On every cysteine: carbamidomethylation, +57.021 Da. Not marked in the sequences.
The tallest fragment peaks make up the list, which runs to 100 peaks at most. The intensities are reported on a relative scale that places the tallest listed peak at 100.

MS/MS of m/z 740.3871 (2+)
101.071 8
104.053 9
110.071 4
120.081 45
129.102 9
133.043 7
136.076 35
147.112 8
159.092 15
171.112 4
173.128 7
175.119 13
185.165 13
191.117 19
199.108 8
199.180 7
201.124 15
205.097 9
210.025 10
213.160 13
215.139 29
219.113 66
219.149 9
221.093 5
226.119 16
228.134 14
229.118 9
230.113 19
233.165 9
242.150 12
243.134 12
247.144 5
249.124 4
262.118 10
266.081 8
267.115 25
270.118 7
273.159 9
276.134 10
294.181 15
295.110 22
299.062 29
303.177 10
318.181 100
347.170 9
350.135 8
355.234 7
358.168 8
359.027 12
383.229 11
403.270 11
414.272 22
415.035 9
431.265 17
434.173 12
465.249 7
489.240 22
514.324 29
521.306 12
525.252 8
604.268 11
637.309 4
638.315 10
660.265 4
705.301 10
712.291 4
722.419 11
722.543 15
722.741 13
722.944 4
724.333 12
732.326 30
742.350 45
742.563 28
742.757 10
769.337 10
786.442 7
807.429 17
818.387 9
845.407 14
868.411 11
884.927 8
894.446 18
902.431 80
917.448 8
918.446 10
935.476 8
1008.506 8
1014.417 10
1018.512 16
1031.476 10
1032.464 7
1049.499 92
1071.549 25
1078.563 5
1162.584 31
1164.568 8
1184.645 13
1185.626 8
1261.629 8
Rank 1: AFVIFGIQDGEQR
Confidence in the match: 0.99
Formula: C67H102N18O20 | Monoisotopic mass: 1478.7518 Da | Precursor mass error: +5.3 ppm | Bonds covered: 10 of 12 | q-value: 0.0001
Labelled peaks: 101.071 [imm Q]; 120.081 [imm F]; 175.119 [y1]; 191.117 [a2]; 219.113 [b2]; 303.177 [y2]; 318.181 [b3]; 403.270 [a4]; 431.265 [b4]; 489.240 [y4]; 525.252 [y9 2+]; 604.268 [y5]; 732.326 [y6]; 845.407 [y7]; 902.431 [y8]; 1032.464 [y9-NH3]; 1049.499 [y9]; 1162.584 [y10]

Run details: Sample: Homo sapiens. The digesting enzyme was trypsin. Tandem mass spectra were obtained on Q Exactive by means of HCD fragmentation.